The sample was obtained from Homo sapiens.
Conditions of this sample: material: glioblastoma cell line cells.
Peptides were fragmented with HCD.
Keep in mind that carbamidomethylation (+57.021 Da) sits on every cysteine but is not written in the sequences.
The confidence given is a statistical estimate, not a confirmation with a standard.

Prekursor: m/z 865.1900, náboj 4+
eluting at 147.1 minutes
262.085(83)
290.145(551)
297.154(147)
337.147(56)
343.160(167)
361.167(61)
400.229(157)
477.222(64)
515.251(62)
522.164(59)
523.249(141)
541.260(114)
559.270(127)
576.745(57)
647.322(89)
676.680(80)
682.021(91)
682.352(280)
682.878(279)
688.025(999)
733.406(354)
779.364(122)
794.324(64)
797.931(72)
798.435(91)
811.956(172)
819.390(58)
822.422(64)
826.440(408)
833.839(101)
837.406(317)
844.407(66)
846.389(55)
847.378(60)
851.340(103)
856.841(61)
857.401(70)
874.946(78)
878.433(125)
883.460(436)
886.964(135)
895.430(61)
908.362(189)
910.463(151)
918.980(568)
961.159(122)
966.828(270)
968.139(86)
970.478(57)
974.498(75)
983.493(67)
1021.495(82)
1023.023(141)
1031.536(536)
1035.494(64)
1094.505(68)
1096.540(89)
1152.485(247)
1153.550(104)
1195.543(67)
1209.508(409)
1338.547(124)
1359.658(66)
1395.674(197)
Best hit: TASTPTPPQTGGGLEPQANGETPQVAVIVRPDDR picked at isotope +1 (confidence 90%)
Modified residues: none; Chemical formula: C146H238N44O53; Calculated mass: 3455.7281 Da; Protein's organism: Homo sapiens; Neutral mass: 3456.731 Da (M+1 peak); Residues the ladder does not order: T1-T4, P5-T6, P7-G13, L14-E15, P16-Q17, P23-D32, D33-R34
Peak identities: 688.025 (y19³⁺), 918.980 (y17²⁺), 290.145 (y2), 1031.536 (y19²⁺), 883.460 (y16²⁺), 826.440 (y15²⁺), 733.406 (y13²⁺), 682.878 (y12²⁺), 966.828 (y28³⁺), 1395.674 (b15), 343.160 (b4-H2O), 910.463 (y17-NH3²⁺), 297.154 (internal PQA), 1023.023 (y19-NH3²⁺), 559.270 (b6), 541.260 (b6-H2O), 1153.550 (b13), 798.435 (y14²⁺ iso1), 1021.495 (b11-H2O), 874.946 (y16-NH3²⁺), 974.498 (y18-NH3²⁺), 797.931 (y14²⁺), 361.167 (b4)